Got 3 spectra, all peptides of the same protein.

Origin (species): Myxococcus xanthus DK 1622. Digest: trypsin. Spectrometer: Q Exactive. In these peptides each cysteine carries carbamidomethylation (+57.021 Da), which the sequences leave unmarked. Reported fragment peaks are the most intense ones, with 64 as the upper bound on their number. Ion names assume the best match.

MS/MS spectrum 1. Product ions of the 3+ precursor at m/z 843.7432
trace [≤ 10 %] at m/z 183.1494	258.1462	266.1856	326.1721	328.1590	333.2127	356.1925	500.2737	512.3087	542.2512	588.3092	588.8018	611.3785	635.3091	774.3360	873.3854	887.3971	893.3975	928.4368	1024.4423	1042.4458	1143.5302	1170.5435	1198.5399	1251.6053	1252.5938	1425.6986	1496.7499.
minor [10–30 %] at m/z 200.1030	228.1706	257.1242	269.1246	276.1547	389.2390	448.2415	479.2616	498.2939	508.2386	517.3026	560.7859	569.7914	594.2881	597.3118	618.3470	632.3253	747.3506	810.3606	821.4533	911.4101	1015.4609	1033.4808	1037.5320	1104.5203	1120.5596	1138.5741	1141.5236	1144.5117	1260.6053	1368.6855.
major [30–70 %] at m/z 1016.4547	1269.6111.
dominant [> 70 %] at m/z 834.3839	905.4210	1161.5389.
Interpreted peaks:
905.4210,y8
1161.5389,y11
834.3839,y7
1269.6111,b12
1016.4547,y9-NH3
1033.4808,y9
1138.5741,b11
1104.5203,y10
1260.6053,y12
747.3506,y6
632.3253,y5
269.1246,int. PGN
228.1706,b2
594.2881,int. PGNPLD
517.3026,y4
1368.6855,b13
389.2390,y3
200.1030,int. AQ
257.1242,int. GAQ
569.7914,b11^2
508.2386,y9-H2O^2
276.1547,y2
1144.5117,y11-NH3
821.4533,b8
1015.4609,y9-H2O
1120.5596,b11-H2O
560.7859,b11-H2O^2
1037.5320,b10
479.2616,b5-NH3
326.1721,int. PLD
258.1462,y2-H2O
500.2737,y4-NH3
1496.7499,b15
1425.6986,b14
1143.5302,y11-H2O
1252.5938,b12-NH3
356.1925,int. VGAQ
635.3091,b12^2
1251.6053,b12-H2O
328.1590,int. GAQA
Candidate peptides: {"VKPGNPLDTDTMVGAQASN(deam)DQLEK": "99%"}

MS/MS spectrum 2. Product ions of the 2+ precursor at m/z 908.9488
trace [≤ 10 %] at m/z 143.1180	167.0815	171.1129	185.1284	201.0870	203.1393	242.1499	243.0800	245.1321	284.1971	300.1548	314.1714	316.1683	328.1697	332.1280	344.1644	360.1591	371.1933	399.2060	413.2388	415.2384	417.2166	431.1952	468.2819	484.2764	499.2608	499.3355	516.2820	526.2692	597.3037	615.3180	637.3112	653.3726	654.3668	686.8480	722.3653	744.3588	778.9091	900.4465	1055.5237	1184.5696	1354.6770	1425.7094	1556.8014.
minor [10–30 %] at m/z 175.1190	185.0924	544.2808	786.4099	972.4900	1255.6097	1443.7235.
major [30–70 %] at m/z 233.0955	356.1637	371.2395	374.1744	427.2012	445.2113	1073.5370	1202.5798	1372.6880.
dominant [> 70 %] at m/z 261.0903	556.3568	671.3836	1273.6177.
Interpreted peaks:
1273.6177,y11
556.3568,y5
261.0903,b2
671.3836,y6
356.1637,b3-H2O
374.1744,b3
445.2113,b4
1073.5370,y9
1372.6880,y12
371.2395,y3
1202.5798,y10
233.0955,a2
427.2012,b4-H2O
972.4900,y8
1443.7235,y13
786.4099,y7
544.2808,b5
175.1190,y1
1255.6097,y11-H2O
185.1284,int. LA
1184.5696,y10-H2O
300.1548,int. VAE
316.1683,int. MLA
171.1129,int. AV
417.2166,a4
526.2692,b5-H2O
243.0800,b2-H2O
201.0870,int. AE
284.1971,int. LAV
686.8480,y12^2
778.9091,y14^2
637.3112,y11^2
143.1180,int. AV-CO
615.3180,b6
722.3653,y13^2
516.2820,a5
1556.8014,y14
499.3355,y4
1354.6770,y12-H2O
242.1499,int. AVA
744.3588,b7
371.1933,int. AVAE
245.1321,int. ML
415.2384,int. MLAV
597.3037,b6-H2O
1425.7094,y13-H2O
1055.5237,y9-H2O
Candidate peptides: {"EMLAVAETWDN(deam)GKPVR": "99%"}

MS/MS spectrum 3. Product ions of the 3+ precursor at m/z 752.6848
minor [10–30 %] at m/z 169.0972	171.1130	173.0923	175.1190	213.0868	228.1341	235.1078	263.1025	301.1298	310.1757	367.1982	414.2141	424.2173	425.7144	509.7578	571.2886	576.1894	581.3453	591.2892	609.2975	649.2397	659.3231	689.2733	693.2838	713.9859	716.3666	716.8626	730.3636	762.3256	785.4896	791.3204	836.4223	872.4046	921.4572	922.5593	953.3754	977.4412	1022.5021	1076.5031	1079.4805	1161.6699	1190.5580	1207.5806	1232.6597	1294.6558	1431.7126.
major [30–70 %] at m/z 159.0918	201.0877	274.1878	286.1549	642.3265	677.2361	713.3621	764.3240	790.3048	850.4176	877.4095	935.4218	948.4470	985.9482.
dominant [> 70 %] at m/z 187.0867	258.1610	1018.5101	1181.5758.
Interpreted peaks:
1018.5101,y10
258.1610,a2
1181.5758,y11
286.1549,b2
159.0918,imm W
985.9482,y17^2
713.3621,y7
642.3265,y6
935.4218,y16^2
850.4176,y8
1294.6558,y12
424.2173,y4
571.2886,y5
509.7578,y10^2
425.7144,y8^2
414.2141,int. YHI
576.1894,int. N(deam)CYH
716.8626,y13^2 iso1
977.4412,y17-NH3^2
367.1982,y3
921.4572,y9
716.3666,y13^2
301.1298,int. YH
310.1757,y2
1431.7126,y13
169.0972,int. PA
591.2892,y11^2
Candidate peptides: {"VWTN(deam)CYHIYPAHAAFGGYK": "95%"}

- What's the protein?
  Aldehyde dehydrogenase family protein (MXAN_5040, Q1D2C8).

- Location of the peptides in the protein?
  EMLAVAETWDNGKPVR (96-111), VKPGNPLDTDTMVGAQASNDQLEK (328-351), VWTNCYHIYPAHAAFGGYK (454-472).

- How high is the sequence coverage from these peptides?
  Coverage = 59/506 residues = 12%.